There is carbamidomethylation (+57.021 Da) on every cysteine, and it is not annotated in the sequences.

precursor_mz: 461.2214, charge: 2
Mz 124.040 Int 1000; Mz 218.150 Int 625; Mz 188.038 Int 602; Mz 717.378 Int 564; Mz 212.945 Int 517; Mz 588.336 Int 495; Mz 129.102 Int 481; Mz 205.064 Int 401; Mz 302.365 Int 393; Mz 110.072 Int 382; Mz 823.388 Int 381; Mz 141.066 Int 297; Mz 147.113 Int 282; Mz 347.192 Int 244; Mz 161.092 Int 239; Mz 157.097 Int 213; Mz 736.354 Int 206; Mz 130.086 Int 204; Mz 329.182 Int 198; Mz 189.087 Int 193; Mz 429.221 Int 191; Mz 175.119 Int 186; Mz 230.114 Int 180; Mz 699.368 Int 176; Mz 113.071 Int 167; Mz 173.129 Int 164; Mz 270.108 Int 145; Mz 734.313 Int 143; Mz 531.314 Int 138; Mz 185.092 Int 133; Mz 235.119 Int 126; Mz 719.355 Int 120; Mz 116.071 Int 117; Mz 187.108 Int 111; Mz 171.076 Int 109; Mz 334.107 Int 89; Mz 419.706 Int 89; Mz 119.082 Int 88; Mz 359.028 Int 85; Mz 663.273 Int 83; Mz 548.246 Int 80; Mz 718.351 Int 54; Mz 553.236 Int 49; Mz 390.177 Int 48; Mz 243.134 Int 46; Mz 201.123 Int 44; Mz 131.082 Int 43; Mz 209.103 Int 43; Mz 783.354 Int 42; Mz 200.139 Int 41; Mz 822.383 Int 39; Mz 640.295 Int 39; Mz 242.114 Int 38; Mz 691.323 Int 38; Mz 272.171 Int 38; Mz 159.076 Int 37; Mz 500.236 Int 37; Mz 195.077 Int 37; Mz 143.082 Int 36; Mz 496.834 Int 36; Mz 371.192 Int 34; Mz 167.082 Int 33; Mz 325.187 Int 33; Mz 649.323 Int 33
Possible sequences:
#1 GM(ox)EGAIEAK	firm
Modifications: oxidation on M2
Calculated mass: 920.4273 Da
Intensity explained: 41%
Bonds covered: 6 of 8
Measured neutral mass: 920.428 Da
Order not fixed by the main ion series: G1-M2, A5-I6
Interpreted peaks: 147.113 is y1, 218.150 is y2, 347.192 is y3, 531.314 is y5, 588.336 is y6, 717.378 is y7, 205.064 is b2, 334.107 is b3, 129.102 is y1-H2O, 130.086 is y1-NH3, 200.139 is y2-H2O, 201.123 is y2-NH3, 329.182 is y3-H2O, 699.368 is y7-H2O, 141.066 is b2-CH4SO, 270.108 is b3-CH4SO, 640.295 is b7-CH4SO, 429.221 is p-CH4SO(2+), 371.192 is internal EGAI

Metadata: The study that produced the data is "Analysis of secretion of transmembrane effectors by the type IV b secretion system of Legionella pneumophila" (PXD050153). The biological material was derived from Legionella pneumophila. The protease used was trypsin. Mass spectrometer: Q Exactive. Fragmentation method: HCD.